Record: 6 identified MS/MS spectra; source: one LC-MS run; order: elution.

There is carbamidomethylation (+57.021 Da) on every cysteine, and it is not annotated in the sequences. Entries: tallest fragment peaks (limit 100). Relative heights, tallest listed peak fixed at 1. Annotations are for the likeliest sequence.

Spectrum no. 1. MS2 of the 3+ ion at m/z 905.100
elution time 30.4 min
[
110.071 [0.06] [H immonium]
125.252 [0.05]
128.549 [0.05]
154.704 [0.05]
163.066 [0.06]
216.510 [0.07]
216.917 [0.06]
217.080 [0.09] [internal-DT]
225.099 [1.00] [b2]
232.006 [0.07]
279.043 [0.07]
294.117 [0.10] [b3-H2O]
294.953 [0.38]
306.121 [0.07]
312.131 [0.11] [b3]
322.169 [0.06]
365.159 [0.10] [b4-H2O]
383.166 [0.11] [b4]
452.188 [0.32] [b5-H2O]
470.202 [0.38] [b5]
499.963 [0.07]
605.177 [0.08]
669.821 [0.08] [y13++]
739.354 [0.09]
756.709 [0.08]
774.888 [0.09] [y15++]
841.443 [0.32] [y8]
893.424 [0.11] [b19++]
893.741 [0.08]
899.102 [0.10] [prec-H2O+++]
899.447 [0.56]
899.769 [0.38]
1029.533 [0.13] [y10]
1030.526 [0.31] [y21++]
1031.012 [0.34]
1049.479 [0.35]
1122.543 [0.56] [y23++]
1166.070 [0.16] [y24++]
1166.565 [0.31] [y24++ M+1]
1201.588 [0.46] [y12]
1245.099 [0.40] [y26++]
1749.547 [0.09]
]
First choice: SHSASPSPAQAGSPLHGDTSPAATPTQR
Probability: 0.90
Intensity explained: 63% | Taxon: Homo sapiens

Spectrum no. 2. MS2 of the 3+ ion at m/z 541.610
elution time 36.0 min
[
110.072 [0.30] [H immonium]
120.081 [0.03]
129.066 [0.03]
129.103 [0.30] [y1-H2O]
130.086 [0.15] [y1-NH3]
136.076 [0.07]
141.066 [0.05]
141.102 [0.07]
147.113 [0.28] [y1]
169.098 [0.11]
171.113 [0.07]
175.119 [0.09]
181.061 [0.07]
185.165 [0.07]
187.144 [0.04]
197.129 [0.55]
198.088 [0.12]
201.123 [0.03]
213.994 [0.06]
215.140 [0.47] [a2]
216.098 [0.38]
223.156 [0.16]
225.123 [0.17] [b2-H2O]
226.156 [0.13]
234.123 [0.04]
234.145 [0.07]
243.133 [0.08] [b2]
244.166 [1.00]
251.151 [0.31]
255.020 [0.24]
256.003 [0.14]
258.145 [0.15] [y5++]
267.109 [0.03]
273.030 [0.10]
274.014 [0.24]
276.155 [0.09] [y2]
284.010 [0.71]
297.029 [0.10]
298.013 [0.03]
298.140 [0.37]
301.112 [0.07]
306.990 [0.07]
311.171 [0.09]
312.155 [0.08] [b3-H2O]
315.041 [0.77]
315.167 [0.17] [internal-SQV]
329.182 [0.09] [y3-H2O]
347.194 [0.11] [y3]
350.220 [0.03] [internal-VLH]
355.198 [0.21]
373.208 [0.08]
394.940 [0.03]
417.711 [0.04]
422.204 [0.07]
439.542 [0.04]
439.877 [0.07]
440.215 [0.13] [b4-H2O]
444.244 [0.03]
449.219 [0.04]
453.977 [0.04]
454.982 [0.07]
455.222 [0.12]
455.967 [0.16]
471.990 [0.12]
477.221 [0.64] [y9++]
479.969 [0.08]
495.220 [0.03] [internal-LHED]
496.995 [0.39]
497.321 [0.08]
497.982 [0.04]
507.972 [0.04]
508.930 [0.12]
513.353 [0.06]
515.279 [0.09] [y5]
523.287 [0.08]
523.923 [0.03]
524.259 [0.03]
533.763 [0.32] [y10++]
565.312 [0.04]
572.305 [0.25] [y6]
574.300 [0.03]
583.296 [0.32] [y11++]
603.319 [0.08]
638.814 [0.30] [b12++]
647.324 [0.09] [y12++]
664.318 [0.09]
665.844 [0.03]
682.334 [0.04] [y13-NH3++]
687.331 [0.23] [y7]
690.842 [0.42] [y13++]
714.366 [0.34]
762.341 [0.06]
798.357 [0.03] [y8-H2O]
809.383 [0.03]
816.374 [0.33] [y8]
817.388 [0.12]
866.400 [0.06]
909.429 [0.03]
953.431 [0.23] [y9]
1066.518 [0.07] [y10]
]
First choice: ELSQVLHEDGPAAEK
Probability: 0.99
Intensity explained: 39% | Taxon: Homo sapiens

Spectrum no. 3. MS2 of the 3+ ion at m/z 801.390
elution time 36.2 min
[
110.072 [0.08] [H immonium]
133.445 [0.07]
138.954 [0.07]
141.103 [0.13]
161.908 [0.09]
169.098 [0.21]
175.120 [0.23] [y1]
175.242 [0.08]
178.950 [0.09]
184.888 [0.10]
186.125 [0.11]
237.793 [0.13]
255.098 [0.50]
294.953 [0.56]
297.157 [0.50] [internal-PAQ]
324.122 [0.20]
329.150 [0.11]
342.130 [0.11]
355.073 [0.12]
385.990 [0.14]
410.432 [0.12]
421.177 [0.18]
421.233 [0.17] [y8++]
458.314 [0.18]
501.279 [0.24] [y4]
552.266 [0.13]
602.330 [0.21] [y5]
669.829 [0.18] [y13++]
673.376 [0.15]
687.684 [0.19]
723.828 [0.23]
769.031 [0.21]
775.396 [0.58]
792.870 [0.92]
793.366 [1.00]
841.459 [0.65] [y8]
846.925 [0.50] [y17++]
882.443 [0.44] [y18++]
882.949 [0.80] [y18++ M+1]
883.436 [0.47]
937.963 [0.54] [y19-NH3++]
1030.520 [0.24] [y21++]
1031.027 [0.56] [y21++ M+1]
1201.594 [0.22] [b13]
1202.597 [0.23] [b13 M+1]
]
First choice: ASPSPAQAGSPLHGDTSPAATPTQR
Probability: 0.90
Intensity explained: 45% | Taxon: Homo sapiens

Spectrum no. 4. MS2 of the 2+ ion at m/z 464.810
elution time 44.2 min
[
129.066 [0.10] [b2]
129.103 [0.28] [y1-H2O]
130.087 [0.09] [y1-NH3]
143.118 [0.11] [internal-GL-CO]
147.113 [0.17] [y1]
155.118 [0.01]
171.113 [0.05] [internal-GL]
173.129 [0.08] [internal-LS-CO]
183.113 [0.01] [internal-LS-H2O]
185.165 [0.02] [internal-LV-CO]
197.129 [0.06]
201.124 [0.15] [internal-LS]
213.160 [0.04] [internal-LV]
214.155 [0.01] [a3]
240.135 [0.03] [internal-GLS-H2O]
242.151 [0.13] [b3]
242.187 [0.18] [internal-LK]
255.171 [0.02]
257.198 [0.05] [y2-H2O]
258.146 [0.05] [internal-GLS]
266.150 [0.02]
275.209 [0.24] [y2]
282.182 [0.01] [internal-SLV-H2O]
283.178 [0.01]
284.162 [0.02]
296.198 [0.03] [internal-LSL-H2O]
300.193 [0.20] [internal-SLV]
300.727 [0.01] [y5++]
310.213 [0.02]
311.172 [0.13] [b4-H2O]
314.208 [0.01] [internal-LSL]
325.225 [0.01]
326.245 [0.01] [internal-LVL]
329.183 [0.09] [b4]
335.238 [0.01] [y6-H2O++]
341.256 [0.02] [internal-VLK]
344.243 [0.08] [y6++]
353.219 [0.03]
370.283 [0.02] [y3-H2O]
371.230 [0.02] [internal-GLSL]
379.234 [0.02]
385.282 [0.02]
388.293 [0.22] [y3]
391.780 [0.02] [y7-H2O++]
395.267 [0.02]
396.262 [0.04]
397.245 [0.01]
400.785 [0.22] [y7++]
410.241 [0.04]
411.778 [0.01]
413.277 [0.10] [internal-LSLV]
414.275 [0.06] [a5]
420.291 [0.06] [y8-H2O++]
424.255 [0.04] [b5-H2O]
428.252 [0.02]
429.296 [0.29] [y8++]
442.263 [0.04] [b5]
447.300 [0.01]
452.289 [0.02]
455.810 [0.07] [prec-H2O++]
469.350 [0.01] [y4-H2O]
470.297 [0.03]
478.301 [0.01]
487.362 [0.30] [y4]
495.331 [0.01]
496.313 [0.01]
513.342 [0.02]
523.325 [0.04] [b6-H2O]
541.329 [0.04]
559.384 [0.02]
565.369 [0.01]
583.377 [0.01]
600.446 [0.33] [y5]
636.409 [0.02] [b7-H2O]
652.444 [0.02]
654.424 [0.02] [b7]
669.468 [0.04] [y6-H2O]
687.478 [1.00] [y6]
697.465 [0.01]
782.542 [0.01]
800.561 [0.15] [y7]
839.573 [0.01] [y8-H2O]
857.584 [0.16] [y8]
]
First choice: AGLSLVLKK
Probability: 0.90
Intensity explained: 90% | Taxon: Homo sapiens

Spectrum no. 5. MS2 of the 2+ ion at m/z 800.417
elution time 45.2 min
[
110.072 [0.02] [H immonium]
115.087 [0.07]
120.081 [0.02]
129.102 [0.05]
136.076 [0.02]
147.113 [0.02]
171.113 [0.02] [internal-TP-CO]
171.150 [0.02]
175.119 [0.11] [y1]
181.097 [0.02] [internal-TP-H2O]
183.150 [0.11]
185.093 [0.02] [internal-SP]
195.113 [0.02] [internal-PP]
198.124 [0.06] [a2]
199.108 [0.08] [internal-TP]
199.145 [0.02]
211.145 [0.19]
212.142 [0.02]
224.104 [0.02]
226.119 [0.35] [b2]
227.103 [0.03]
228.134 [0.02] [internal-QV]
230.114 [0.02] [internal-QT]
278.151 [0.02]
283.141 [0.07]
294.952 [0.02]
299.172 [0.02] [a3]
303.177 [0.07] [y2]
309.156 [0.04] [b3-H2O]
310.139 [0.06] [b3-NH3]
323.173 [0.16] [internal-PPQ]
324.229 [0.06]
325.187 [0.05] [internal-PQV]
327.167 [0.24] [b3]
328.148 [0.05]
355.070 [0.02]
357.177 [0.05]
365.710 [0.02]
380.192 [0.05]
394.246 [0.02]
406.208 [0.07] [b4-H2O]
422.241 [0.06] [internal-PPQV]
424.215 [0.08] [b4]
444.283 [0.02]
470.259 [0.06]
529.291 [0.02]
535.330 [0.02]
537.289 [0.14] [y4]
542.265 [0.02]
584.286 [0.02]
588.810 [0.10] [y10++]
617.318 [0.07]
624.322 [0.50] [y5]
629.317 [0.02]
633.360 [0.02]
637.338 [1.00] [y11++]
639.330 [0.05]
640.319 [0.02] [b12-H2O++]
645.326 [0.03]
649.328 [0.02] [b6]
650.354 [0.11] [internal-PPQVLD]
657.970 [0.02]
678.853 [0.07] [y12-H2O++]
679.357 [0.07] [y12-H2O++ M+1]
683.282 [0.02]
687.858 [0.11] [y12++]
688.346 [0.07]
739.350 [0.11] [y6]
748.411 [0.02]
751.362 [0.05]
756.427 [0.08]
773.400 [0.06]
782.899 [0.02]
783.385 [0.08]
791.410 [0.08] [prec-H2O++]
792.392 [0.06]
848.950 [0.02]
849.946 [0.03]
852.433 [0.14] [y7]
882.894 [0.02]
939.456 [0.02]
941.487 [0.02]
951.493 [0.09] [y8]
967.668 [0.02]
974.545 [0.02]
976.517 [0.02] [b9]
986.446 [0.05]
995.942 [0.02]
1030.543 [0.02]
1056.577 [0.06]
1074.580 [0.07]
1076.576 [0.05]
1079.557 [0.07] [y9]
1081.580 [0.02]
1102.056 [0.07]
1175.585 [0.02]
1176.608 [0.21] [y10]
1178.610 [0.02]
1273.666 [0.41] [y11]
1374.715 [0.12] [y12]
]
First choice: PQTPPQVLDSPHQR
Probability: 0.99
Intensity explained: 68% | Taxon: Homo sapiens

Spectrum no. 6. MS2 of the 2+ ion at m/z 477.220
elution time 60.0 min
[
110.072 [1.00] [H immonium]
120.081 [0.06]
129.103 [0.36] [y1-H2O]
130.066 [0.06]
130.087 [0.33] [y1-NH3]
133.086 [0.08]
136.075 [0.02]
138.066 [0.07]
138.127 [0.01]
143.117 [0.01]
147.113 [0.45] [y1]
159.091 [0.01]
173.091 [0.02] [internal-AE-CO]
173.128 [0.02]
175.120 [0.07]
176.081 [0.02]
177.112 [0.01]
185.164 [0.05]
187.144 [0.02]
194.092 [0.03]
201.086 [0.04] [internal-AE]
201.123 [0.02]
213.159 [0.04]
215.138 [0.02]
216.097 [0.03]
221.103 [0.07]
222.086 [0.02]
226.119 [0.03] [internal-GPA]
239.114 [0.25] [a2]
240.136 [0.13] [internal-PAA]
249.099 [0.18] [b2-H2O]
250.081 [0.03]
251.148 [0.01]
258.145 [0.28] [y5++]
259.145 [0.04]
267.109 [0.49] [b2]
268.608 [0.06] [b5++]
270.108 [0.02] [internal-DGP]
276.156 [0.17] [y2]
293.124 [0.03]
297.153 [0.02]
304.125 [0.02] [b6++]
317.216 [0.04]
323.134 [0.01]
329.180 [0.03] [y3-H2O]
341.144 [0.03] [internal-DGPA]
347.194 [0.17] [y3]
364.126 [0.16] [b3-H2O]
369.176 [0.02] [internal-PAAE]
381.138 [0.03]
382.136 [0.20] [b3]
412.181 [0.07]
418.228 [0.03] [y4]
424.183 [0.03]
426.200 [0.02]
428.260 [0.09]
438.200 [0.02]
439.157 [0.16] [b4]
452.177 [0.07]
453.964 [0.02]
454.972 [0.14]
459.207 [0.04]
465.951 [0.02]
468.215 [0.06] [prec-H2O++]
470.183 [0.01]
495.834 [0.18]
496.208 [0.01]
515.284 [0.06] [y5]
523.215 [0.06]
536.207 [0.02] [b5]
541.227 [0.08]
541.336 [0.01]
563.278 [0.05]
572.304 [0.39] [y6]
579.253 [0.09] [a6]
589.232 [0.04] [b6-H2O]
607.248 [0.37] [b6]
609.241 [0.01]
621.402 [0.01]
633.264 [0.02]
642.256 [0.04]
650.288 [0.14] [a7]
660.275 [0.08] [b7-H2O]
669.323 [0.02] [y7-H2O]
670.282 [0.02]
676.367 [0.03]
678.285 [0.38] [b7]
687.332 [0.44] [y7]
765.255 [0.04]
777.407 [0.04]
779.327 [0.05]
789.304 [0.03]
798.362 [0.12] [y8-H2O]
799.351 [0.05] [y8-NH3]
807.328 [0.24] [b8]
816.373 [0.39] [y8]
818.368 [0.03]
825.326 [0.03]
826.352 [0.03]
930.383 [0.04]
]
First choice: HEDGPAAEK
Probability: 0.99
Intensity explained: 76% | Taxon: Homo sapiens

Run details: The sample was taken from Homo sapiens. Fragmentation type: HCD.